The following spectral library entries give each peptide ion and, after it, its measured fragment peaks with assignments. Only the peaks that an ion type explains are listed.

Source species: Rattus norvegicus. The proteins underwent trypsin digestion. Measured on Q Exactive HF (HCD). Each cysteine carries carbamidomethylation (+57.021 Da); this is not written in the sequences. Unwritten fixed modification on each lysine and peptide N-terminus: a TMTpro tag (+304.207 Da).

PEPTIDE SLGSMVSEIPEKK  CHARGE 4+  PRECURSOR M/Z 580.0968
169.097 (6) internal VS-H2O
187.108 (10) internal VS
217.082 (15) internal SE
305.214 (29) whole tag
370.578 (6) y4+++
392.246 (17) b1
442.315 (16) y2++
451.320 (57) y1
505.331 (13) b2
506.836 (14) y3++
546.358 (13) y4-H2O++
555.363 (92) y4++
562.352 (45) b3
611.904 (8) y5++
621.390 (13) a4
631.374 (42) b4-H2O
649.385 (100) b4
752.430 (16) a5
762.414 (14) b5-H2O
780.425 (74) b5
879.494 (13) b6
948.514 (10) b7-H2O
1095.568 (8) b8
Certainty: very high

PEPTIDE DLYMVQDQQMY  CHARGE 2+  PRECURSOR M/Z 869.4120
136.076 (31) Imm-Y
182.081 (20) y1
203.121 (5) internal MV-CO
228.134 (13) internal VQ
231.116 (5) internal MV
244.093 (43) internal QD
257.124 (5) internal QQ
260.106 (5) internal QM
305.214 (22) whole tag
313.121 (5) y2
343.161 (7) internal VQD
372.151 (15) internal QDQ
420.241 (65) b1
423.169 (5) y3-H2O
505.330 (9) a2
533.325 (46) b2
668.394 (23) a3
696.389 (100) b3
799.435 (13) a4
827.429 (77) b4
898.502 (5) a5
926.497 (17) b5
Certainty: very high

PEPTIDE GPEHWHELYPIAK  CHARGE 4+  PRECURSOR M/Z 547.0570
136.076 (53) Imm-Y
159.092 (14) Imm-W
183.149 (27) internal PI-CO
211.144 (6) internal PI
239.114 (4) internal EH-CO
249.098 (5) internal EH-H2O
267.109 (13) internal EH
305.214 (24) whole tag
324.145 (9) internal HW
362.182 (11) internal HEL-H2O
362.236 (20) b1
363.198 (25) b4++
380.193 (5) internal HEL
393.195 (10) b7+++
451.320 (64) y1
453.188 (6) internal EHW
456.238 (16) b5++
522.357 (82) y2
524.768 (43) b6++
588.331 (22) b3
589.289 (100) b7++
635.441 (10) y3
645.831 (34) b8++
697.396 (10) a4
725.390 (35) b4
732.494 (4) y4
883.474 (11) a5
911.469 (21) b5
Certainty: very high

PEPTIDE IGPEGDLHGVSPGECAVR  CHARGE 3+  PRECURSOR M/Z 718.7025
155.081 (7) internal GP
158.092 (9) y1-NH3
175.119 (52) y1
195.088 (30) internal HG
223.155 (7) internal LH-CO
227.102 (6) internal PE
251.150 (17) internal LH
257.160 (6) y2-NH3
274.187 (8) y2
284.124 (20) internal GPE
294.155 (6) internal HGV
305.214 (23) whole tag
308.171 (12) internal LHG
345.224 (6) y3
390.303 (25) a1
399.151 (10) internal PEGD
418.298 (60) b1
444.155 (8) internal PGEC
475.319 (46) b2
505.255 (21) y4
515.192 (7) internal PGECA
562.306 (12) b8++
584.780 (10) y11++
590.817 (18) b9++
614.260 (7) internal PGECAV
691.319 (7) y6
701.415 (12) b4
771.344 (10) y7-NH3
788.371 (53) y7
858.374 (5) y8-NH3
873.463 (100) b6
875.403 (57) y8
958.552 (10) a7
974.471 (23) y9
986.547 (41) b7
1031.493 (93) y10
1168.552 (17) y11
1281.636 (6) y12
Certainty: very high

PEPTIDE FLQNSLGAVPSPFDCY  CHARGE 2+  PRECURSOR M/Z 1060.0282
120.081 (25) Imm-F
136.076 (9) Imm-Y
157.097 (12) internal PS-CO
167.082 (18) internal PS-H2O
185.092 (17) internal PS
217.133 (53) internal PF-CO
245.128 (25) internal PF
248.070 (8) internal DC-CO
276.065 (40) internal DC
305.214 (16) whole tag
324.101 (8) y2-H2O
342.111 (28) y2
360.155 (100) internal PFD
423.133 (10) internal FDC
424.288 (22) a1
429.213 (5) internal PSPF
447.187 (17) internal SPFD
452.282 (58) b1
457.138 (12) y3
520.186 (24) internal PFDC
537.371 (6) a2
544.240 (12) internal PSPFD
565.367 (41) b2
665.430 (5) a3
683.249 (6) y5-H2O
693.425 (28) b3
701.260 (61) y5
788.294 (7) y6
807.468 (25) b4
866.505 (8) a5
876.490 (10) b5-H2O
885.344 (13) y7
894.500 (28) b5
979.590 (7) a6
989.574 (7) b6-H2O
1007.584 (16) b6
1047.576 (7) b7-NH3
1064.605 (39) b7
1107.650 (9) a8
1135.642 (28) b8
Certainty: very high